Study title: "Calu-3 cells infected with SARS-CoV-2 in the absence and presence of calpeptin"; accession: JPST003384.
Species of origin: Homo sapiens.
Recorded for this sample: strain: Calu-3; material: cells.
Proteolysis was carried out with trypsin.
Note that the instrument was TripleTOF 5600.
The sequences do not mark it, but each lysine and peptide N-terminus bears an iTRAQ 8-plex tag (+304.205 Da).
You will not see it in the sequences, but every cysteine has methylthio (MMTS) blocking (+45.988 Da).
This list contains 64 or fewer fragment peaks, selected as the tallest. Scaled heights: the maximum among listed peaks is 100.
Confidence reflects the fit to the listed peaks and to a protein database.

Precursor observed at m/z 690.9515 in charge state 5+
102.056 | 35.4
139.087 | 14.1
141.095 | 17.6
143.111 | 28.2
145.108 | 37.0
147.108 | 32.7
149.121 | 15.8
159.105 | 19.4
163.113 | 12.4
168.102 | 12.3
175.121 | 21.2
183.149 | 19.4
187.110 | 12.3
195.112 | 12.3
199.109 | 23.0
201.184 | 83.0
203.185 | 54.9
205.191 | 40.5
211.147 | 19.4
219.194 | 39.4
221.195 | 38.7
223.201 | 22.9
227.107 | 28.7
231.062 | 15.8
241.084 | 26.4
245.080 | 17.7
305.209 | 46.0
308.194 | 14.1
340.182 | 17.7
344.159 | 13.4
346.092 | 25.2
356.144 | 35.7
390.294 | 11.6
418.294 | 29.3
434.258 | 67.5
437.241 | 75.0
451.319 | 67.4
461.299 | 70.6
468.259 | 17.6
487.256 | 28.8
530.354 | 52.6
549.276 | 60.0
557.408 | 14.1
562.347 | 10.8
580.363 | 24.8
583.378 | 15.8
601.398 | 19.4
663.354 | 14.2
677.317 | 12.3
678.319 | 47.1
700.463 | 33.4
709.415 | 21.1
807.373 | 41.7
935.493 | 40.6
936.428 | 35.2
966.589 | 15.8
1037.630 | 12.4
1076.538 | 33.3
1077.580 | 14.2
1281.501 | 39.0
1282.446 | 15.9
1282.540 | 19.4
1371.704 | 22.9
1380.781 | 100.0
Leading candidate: EDEEEDDDVVAPKPPIEPEEEK (99%)
Chemical formula: C128[13C]21H236N33[15N]3O56
Monoisotopic mass: 3449.7341 Da
Mass error: -3.8 ppm
Share of listed intensity explained: 35%
Bonds covered: 11 of 21
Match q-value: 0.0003
Species: Homo sapiens
Observed mass: 3449.721 Da
Residues the ladder does not order: V9-K13, P14-E17, P18-E19
Fragment ions:
102.056  imm. E
346.092  int(DDD)
356.144  int(EPE)
434.258  b1
437.241  int(PPIE)
451.319  y1
468.259  y5++
549.276  b2
562.347  y2-H2O
580.363  y2
601.398  int(APK)
678.319  b3
709.415  y3
807.373  b4
935.493  y5
936.428  b5
1281.501  b8
1371.704  y9